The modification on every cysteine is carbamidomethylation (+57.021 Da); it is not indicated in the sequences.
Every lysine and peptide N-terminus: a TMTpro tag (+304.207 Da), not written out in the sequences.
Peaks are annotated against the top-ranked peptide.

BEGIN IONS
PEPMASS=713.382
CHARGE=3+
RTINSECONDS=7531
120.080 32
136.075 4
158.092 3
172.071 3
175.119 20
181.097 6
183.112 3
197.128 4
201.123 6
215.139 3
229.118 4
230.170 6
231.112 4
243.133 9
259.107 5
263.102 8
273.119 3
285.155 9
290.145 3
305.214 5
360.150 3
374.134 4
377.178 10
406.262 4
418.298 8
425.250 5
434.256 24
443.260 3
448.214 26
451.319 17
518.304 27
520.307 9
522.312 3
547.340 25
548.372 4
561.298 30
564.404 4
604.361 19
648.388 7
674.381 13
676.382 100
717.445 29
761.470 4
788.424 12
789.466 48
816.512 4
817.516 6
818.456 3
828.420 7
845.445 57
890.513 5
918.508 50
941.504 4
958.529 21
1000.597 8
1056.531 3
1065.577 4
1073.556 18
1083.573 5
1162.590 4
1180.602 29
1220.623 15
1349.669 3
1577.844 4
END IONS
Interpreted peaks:
* 175.119 = y1
* 290.145 = y2
* 377.178 = y3
* 448.214 = y4
* 561.298 = y5
* 674.381 = y6
* 788.424 = y7
* 845.445 = y8
* 958.529 = y9
* 1073.556 = y10
* 1220.623 = y11
* 1349.669 = y12
* 434.256 = b1
* 547.340 = b2
* 676.382 = b3
* 789.466 = b4
* 918.508 = b5
* 1065.577 = b6
* 1180.602 = b7
* 1577.844 = b11
* 158.092 = y1-NH3
* 273.119 = y2-NH3
* 360.150 = y3-NH3
* 828.420 = y8-NH3
* 941.504 = y9-NH3
* 1056.531 = y10-NH3
* 1162.590 = b7-H2O
* 406.262 = a1
* 648.388 = a3
* 761.470 = a4
* 890.513 = a5
* 172.071 = GN internal
* 201.123 = DL-CO internal
* 215.139 = LE-CO internal
* 229.118 = DL internal
* 243.133 = LE internal
* 263.102 = FD internal
* 285.155 = LGN internal
* 120.080 = imm(F)
* 305.214 = intact tag
Proposed peptide: ELELEFDLGNLLASDR
Confidence in the match: near certain, 99%
Next best: none
PTMs: only the fixed ones
Monoisotopic mass: 2137.1228 Da
Share of listed intensity explained: 77%
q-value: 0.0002
Protein match: Ribosome biogenesis regulatory protein homolog (Rrs1, Q9CYH6)
Protein positions: 29-44
Species: Mus musculus

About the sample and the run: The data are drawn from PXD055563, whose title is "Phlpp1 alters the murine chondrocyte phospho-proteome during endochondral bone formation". Organism of origin: Mus musculus. Conditions of this sample: material: chondrocytes; extract: total protein (unenriched); fraction: 02. Digestion enzyme: trypsin. Measured on Orbitrap Fusion Lumos.